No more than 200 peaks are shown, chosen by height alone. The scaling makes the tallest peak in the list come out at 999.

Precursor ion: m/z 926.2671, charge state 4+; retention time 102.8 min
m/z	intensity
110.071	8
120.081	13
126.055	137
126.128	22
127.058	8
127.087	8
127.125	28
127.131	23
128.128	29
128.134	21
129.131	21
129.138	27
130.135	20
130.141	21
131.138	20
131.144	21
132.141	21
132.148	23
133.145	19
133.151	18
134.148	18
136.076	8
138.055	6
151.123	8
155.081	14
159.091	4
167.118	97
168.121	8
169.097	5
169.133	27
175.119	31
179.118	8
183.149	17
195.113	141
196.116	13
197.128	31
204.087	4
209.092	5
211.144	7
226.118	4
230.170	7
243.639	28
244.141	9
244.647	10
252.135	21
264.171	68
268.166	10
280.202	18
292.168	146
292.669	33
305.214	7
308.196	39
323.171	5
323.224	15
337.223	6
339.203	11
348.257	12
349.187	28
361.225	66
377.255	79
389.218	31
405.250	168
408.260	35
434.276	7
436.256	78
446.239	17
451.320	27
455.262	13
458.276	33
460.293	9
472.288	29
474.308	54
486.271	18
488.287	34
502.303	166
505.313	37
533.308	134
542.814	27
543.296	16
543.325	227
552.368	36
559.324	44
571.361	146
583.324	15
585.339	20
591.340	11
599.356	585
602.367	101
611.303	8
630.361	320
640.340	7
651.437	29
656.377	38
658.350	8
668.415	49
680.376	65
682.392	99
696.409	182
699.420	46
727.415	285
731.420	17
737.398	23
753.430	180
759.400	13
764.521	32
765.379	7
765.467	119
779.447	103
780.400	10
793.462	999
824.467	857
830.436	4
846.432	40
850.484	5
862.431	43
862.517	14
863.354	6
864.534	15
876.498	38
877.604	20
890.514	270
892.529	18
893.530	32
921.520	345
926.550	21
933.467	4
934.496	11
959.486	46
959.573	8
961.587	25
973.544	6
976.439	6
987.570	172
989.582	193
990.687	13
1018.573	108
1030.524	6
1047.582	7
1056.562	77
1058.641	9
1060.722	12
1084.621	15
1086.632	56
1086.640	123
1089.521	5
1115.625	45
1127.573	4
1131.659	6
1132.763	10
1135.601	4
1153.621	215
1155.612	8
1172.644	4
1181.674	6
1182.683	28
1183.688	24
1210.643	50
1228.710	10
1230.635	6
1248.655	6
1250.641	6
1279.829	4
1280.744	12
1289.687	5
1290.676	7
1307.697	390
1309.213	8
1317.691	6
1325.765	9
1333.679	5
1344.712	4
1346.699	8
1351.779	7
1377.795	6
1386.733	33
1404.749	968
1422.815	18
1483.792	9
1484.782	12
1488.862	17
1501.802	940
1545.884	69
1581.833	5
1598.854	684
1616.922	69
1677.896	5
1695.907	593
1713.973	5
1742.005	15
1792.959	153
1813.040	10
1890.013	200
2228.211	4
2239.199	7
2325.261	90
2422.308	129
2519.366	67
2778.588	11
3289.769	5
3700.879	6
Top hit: PVPPPPPPPLPPPPPPLGAPPPPPPPGPPISTDAPSLR
Est. probability: 99%
Next best: none
Modified residues: none
Chemical formula: C179H273N41O44
Calculated mass: 3701.0385 Da
Precursor error: +0.2 ppm
Cleavages seen: 29 of 37
Protein match: WAS/WASL-interacting protein family member 3 (Wipf3, Q9Z0G8)
Position in protein: 2-39
Species: Rattus norvegicus
Order not shown by the fragments: P1-V2, P16-G18, P29-I30, P35-L37
Ions assigned:
y14	1404.75
y15	1501.80
y16	1598.85
y17	1695.91
int PPPPPL	599.36
y13	1307.70
y5	543.33
y11	1153.62
y19	1890.01
b10	989.58
int PPPL	405.25
int PPPPL	502.30
y18	1792.96
int PPP	292.17
int PP	195.11
int PPPLGA	533.31
y25	2422.31
b8	779.45
b7	682.39
int PP-CO	167.12
y24	2325.26
int PPLGA	436.26
y10	1056.56
y26	2519.37
b11	1086.63
y12	1210.64
int PPPPLG	559.32
y8	846.43
int PPL	308.20
b9	876.50
b5	488.29
y14-H2O	1386.73
int PPPP	389.22
b2	197.13
y1	175.12
tag reporter	128.13
y4	472.29
int PPPG	349.19
tag reporter	127.13
tag reporter	129.14
a2	169.13
a10	961.59
tag reporter	127.13
tag reporter	132.15
tag reporter	126.13
tag reporter	128.13
tag reporter	131.14
tag reporter	130.14
tag reporter	129.13
tag reporter	132.14
int PPG	252.14
tag reporter	131.14
tag reporter	130.14
b6	585.34
tag reporter	133.15
tag reporter	133.15
int PPPPP	486.27
tag reporter	134.15
int PPPPG	446.24
int PL-CO	183.15
int PPPPPG	543.30
b18	1742.01
int PPPPPP	583.32
int PG	155.08
int PP M+1	196.12
y7	759.40
y4-NH3	455.26
y15-NH3	1484.78
b13	1280.74
int PLGA	339.20
b19	1813.04
int PLG	268.17
y15-H2O	1483.79
a5	460.29
a11	1058.64
y6	658.35
int PPISTD	611.30
int PP-CO M+1	168.12
int PG-CO	127.09
b2-H2O	179.12
int PL	211.14
y13-NH3	1290.68
y6-H2O	640.34
b14	1377.80
int AP	169.10
y16-NH3	1581.83
y17-H2O	1677.90
y13-H2O	1289.69
int GAPP	323.17
y11-H2O	1135.60
y23	2228.21
int GAP	226.12

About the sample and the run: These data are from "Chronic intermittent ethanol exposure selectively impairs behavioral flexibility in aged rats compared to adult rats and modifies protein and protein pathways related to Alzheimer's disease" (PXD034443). organism=Rattus norvegicus. The sample: material: hippocampus; time: young adult (8 weeks old at start); tmt mix: ethanol gavage and water gavage rats; fraction: 2. Enzyme: trypsin. MS instrument: Q Exactive HF.